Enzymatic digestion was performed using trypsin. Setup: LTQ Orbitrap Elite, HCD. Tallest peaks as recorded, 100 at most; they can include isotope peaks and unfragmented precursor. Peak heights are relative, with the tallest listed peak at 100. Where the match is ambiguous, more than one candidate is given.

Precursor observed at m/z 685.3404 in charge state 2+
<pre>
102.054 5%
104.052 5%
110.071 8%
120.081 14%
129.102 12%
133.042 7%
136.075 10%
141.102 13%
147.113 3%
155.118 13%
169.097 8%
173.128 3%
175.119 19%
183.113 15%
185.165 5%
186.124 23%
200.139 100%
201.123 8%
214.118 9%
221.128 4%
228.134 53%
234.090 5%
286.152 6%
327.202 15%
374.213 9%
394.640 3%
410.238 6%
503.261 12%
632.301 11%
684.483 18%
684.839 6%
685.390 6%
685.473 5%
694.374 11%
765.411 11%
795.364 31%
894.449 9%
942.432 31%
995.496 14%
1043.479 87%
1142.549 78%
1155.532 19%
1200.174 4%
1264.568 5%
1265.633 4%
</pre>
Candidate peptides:
* NIVTFYEEAQR [99%]
Matched intensity: 69%
Bond coverage: 8 of 10
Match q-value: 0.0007
Order not shown by the fragments: N1-I2, A9-Q10
Peak annotations:
| m/z | ion |
|---|---|
| 102.054 | imm. E |
| 120.081 | imm. F |
| 136.075 | imm. Y |
| 173.128 | int(VT-CO) |
| 175.119 | y1 |
| 183.113 | int(VT-H2O) |
| 200.139 | a2 |
| 201.123 | int(VT) |
| 228.134 | b2 |
| 286.152 | y2-NH3 |
| 327.202 | b3 |
| 374.213 | y3 |
| 410.238 | b4-H2O |
| 503.261 | y4 |
| 632.301 | y5 |
| 795.364 | y6 |
| 942.432 | y7 |
| 1043.479 | y8 |
| 1142.549 | y9 |